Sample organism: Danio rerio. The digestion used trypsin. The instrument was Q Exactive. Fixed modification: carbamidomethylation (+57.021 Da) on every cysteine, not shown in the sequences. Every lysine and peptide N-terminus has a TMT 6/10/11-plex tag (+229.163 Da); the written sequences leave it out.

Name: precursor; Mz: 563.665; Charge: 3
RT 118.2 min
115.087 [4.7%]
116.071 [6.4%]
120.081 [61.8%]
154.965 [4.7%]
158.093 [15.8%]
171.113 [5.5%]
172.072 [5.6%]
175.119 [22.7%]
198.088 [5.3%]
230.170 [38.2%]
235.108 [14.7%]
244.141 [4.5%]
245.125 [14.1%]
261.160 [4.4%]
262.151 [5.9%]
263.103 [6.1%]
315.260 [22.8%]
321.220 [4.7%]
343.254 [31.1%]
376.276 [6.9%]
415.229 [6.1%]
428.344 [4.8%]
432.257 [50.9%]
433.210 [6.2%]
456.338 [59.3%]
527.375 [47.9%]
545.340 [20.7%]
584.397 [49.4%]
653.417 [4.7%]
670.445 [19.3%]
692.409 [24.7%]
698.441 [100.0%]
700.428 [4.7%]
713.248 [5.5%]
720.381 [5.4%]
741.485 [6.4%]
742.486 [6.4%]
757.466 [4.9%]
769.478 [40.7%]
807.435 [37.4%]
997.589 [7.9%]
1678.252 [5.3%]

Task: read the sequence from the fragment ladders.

Charge 3+ and m/z 563.665 put the neutral mass of the precursor at 1687.973 Da.

y ions, from the C-terminus, starting at water plus a proton (19.018):
y1 175.119: +156.101 = R
y2 262.151: +87.032 = S
y4 432.257: +170.106 = a mass that would fit A + V, or G + L/I
y5 545.340: +113.083 = L/I
y6 692.409: +147.069 = F
y7 807.435: +115.026 = D
From the end of the y ladder to the whole peptide (MH+): 881.55 = an unresolved gap

b ions in order from the N-terminus, measured from a proton (1.007):
b1 343.254: +342.247 = L/I with the terminal +229.16
b2 456.338: +113.084 = L/I
b3 527.375: +71.037 = A
b4 584.397: +57.022 = G
b5 698.441: +114.044 = N
b6 769.478: +71.037 = A
b8 997.589: +228.111 = a mass that would fit D + L/I, or E + V, or M + P

Between the cleavages of b 769.478 and y 807.435, by the precursor mass: 113.07 = L/I

Reading, N- to C-terminus: LLAGNALDFL<170.106>SR (unresolved stretches are given as masses). Mass does not tell L from I, so L stands for either.

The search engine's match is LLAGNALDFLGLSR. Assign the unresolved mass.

170.106: GL, 170.106 by calculation
Its calculated mass is 1687.982 Da, and the precursor gives 1687.973.

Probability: 0.99
Peak assignments:
175.119 y1
262.151 y2
432.257 y4
545.340 y5
692.409 y6
807.435 y7
343.254 b1
456.338 b2
527.375 b3
584.397 b4
698.441 b5
769.478 b6
997.589 b8
158.093 y1-NH3
244.141 y2-H2O
245.125 y2-NH3
415.229 y4-NH3
315.260 a1
428.344 a2
670.445 a5
741.485 a6
171.113 LG internal
172.072 GN internal
235.108 DF-CO internal
261.160 FL internal
263.103 DF internal
433.210 DFLG internal
120.081 Imm-F
230.170 cleaved tag